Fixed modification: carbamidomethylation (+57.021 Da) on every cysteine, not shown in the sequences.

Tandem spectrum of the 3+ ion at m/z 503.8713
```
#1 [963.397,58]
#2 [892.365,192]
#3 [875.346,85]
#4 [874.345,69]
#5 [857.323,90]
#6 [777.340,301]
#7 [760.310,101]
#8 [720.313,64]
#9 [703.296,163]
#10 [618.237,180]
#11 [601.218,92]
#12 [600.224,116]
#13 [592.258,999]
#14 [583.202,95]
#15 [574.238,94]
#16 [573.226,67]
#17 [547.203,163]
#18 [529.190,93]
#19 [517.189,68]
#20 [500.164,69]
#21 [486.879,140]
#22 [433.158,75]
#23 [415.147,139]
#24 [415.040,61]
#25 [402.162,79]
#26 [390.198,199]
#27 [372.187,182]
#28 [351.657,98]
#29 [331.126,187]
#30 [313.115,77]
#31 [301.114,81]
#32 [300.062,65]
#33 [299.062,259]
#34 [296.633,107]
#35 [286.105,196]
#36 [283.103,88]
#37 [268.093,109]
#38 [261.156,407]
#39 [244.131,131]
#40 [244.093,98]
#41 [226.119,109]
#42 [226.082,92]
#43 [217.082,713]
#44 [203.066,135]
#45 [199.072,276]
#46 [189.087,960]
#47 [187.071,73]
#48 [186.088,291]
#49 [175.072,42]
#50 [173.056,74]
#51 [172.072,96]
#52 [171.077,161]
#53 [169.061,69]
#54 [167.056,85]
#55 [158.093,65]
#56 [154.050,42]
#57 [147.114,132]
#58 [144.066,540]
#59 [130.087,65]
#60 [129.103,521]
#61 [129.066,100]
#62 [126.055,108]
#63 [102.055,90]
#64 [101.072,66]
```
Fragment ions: 147.114 (y1); 261.156 (y2); 390.198 (y3); 592.258 (y5); 296.633 (y5(2+)); 720.313 (y6); 777.340 (y7); 892.365 (y8); 963.397 (y9); 217.082 (b2); 433.158 (b4); 547.203 (b5); 618.237 (b6); 129.103 (y1-H2O); 130.087 (y1-NH3); 244.131 (y2-NH3); 372.187 (y3-H2O); 703.296 (y6-NH3); 351.657 (y6-H2O(2+)); 760.310 (y7-NH3); 875.346 (y8-NH3); 199.072 (b2-H2O); 286.105 (b3-H2O); 415.147 (b4-H2O); 529.190 (b5-H2O); 600.224 (b6-H2O); 189.087 (a2); 158.093 (internal NA-CO); 173.056 (internal DG); 175.072 (internal SD-CO); 186.088 (internal NA); 187.071 (internal AD); 203.066 (internal SD); 226.082 (internal EN-H2O); 244.093 (internal EN); 301.114 (internal NAD); 313.115 (internal SEN-H2O); 331.126 (internal SEN); 402.162 (internal SENA); 101.072 (immonium Q); 102.055 (immonium E)
Proposed peptide: DTSENADGQSDENK
Estimated probability: 0.99
Other contenders: none
Molecular formula: C56H88N18O31 | Theoretical neutral mass: 1508.5863 Da | Precursor error: +3.8 ppm | Explained intensity: 75% | Bonds covered: 10 of 13 | Protein: Matrin-3 (MATR3, P43243) | Observed mass: 1508.592 Da

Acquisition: The origin of the sample is Homo sapiens. Digestion protease: trypsin. Precursor fragmentation: HCD.